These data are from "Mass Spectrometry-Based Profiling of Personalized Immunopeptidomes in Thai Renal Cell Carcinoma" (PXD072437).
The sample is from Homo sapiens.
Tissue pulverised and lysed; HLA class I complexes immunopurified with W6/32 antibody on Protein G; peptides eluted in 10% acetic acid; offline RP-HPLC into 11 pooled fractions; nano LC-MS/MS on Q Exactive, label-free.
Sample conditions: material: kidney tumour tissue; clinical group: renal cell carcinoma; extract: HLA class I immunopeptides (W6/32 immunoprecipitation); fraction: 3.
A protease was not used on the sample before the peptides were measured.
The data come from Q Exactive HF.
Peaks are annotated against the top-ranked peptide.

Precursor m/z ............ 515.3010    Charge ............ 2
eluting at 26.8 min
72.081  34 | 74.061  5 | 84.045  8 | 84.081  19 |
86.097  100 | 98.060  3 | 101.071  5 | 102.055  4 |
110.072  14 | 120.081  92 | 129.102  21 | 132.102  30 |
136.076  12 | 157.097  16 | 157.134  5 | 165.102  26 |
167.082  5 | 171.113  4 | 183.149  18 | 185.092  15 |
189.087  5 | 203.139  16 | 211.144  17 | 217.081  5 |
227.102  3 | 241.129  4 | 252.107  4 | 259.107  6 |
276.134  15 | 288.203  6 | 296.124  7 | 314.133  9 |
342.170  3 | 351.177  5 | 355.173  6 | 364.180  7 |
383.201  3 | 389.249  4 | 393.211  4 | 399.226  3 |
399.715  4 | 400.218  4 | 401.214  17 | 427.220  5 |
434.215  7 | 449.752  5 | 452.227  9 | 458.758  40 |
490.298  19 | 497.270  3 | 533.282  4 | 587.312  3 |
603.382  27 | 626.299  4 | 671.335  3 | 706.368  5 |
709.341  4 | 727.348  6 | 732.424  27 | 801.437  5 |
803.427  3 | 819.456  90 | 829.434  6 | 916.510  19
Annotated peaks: 86.097 (imm. L/I); 819.456 (y7); 458.758 (y8^2); 132.102 (y1); 603.382 (y5); 732.424 (y6); 916.510 (y8); 490.298 (y4); 183.149 (a2); 211.144 (b2); 157.097 (internal-PS-CO); 185.092 (internal-PS); 314.133 (internal-PSE); 84.045 (imm. E-H2O); 296.124 (internal-PSE-H2O); 167.082 (internal-PS-H2O); 74.061 (imm. T); 427.220 (b4); 449.752 (b8^2); 217.081 (internal-SE); 189.087 (internal-SE-CO); 389.249 (y3); 102.055 (imm. E); 399.226 (b7^2)
Plausible peptides:
1) LPSEITRTI [confident]
Modifications: none
Molecular formula: C45H80N12O15
Monoisotopic mass: 1028.5866 Da
Intensity explained: 54%
Cleavages seen: 8 of 8
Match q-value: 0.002
Source protein: PHD and RING finger domain-containing protein 1 (PHRF1, Q9P1Y6)
Protein positions: 855-863
Organism: Homo sapiens